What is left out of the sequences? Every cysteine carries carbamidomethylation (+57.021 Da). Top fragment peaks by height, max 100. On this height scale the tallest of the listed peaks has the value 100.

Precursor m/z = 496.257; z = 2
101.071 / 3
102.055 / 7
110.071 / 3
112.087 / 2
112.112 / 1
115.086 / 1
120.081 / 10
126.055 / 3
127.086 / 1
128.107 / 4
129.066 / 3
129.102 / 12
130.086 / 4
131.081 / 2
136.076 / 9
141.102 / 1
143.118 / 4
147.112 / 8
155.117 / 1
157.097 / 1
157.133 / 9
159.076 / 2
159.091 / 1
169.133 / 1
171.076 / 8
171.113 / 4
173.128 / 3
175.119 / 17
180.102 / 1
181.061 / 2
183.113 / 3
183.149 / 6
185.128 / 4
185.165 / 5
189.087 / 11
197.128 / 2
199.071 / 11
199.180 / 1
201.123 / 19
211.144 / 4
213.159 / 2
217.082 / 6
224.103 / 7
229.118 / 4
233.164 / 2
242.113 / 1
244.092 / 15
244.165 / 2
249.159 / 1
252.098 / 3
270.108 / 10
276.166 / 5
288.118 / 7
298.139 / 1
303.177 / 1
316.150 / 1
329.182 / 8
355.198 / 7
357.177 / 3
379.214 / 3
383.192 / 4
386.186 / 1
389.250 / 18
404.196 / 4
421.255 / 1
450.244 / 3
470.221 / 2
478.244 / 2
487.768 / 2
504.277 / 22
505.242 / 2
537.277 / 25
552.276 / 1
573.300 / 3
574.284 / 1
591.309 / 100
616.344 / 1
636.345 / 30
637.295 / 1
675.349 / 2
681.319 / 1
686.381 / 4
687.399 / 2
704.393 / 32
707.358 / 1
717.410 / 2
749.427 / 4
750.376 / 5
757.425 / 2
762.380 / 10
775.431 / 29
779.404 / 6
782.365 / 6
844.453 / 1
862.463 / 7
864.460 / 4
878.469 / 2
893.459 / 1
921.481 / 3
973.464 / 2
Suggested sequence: ESALSDLTR (prob. 99%)
Modifications: none; Formula: C40H70N12O17; Calculated monoisotopic mass: 990.4982 Da; Explained intensity: 56%; Measured neutral mass: 990.499 Da; Order not shown by the fragments: none
Fragment matches:
102.055  a1
112.087  R-NH3 immonium
131.081  internal-SA-CO
157.133  internal-AL-CO
159.076  internal-SA
173.128  internal-LS-CO
175.119  y1
183.113  internal-LS-H2O
185.128  internal-AL
189.087  a2
199.071  b2-H2O
201.123  internal-LS
217.082  b2
229.118  internal-DL
270.108  b3-H2O
276.166  y2
288.118  b3
298.139  internal-LSD-H2O
316.150  internal-LSD
379.214  y7-H2O++
383.192  b4-H2O
389.250  y3
470.221  b5-H2O
504.277  y4
573.300  y5-H2O
574.284  y5-NH3
591.309  y5
686.381  y6-H2O
704.393  y6
757.425  y7-H2O
775.431  y7
844.453  y8-H2O
862.463  y8

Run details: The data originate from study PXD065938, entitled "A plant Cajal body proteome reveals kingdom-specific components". The origin of the sample is Nicotiana benthamiana. Conditions of this sample: material: leaf nuclear fractions and isolated Cajal bodies; extract: fluorescence-activated sorted nuclei and particles, crosslink reversed; method: label-free, Orbitrap Exploris 480, top20 HCD; pooled peak list. Enzymatic digestion was performed using trypsin. Charge deconvolution was applied to those fragments whose charge was readable.